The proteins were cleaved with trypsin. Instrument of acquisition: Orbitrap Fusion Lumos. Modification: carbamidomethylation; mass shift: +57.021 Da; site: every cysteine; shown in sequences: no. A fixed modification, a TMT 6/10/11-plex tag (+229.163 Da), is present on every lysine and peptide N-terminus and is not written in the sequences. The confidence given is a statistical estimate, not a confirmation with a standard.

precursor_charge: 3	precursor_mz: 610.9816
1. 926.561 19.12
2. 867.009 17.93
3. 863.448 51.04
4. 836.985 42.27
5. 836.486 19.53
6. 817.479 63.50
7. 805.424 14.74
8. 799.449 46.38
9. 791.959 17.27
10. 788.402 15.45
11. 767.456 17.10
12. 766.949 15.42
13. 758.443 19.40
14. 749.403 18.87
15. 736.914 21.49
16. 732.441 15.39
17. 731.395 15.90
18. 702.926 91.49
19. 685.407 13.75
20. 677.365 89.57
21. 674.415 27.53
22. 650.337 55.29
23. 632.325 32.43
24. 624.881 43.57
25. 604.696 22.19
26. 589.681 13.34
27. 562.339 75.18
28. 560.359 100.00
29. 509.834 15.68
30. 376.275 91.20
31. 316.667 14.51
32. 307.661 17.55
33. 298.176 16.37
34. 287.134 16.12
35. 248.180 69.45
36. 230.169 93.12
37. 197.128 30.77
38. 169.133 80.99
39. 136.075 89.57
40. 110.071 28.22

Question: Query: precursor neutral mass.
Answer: 1829.923 Da, where the mass equals 3 times (m/z − 1.00728).

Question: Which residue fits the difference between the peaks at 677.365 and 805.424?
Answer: The peaks are 128.059 apart, matching glutamine (Q) with residue mass 128.059.

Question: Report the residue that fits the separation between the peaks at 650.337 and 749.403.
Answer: Spacing 99.066 -> valine (V), residue mass 99.068.

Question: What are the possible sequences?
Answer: M(ox)ATTVNYQDGEK
Conf.: 99%
Alternatives: -

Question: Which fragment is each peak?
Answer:
376.275,y1
562.339,y3
677.365,y4
805.424,y5
650.337,b4
749.403,b5
863.448,b6
788.402,y5-NH3
632.325,b4-H2O
685.407,b5-CH4SO
731.395,b5-H2O
799.449,b6-CH4SO
136.075,immonium Y
230.169,cleaved tag

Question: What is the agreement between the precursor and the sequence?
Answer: The calculated m/z comes out at 610.9818, for an error of -0.3 ppm.